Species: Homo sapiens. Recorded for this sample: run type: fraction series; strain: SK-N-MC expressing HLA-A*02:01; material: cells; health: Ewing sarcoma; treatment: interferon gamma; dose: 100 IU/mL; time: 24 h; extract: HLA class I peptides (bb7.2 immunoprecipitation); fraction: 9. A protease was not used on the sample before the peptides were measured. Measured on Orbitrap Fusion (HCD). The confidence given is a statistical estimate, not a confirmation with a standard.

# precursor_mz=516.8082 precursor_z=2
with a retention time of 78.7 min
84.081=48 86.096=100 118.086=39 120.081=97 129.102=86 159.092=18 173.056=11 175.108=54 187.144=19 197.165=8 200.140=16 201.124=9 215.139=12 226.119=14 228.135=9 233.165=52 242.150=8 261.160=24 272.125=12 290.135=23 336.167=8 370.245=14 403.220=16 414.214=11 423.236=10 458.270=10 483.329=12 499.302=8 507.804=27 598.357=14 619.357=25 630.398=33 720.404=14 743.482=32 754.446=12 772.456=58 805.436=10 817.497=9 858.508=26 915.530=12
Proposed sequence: FIKQILDGV
Certainty: 0.50
Also possible: FLKQILDGV, 0.50
Measured neutral mass: 1031.602 Da
Marked peaks under the best match:
84.081	imm K-NH3
86.096	imm L/I
118.086	y1
120.081	imm F
173.056	internal DG
175.108	y2
233.165	a2
242.150	internal QI
261.160	b2
272.125	y3-H2O
290.135	y3
370.245	internal IKQ
403.220	y4
458.270	b8++
483.329	internal IKQI
499.302	b4-H2O
507.804	precursor-H2O++
630.398	b5
743.482	b6
754.446	y7-H2O
772.456	y7
858.508	b7
915.530	b8
Another precursor seems to contribute: NLWPVPHGL, 2+, precursor 516.79. Ions: b2 228.135, b3 414.214, y4 423.236, y6 619.357, y7 805.436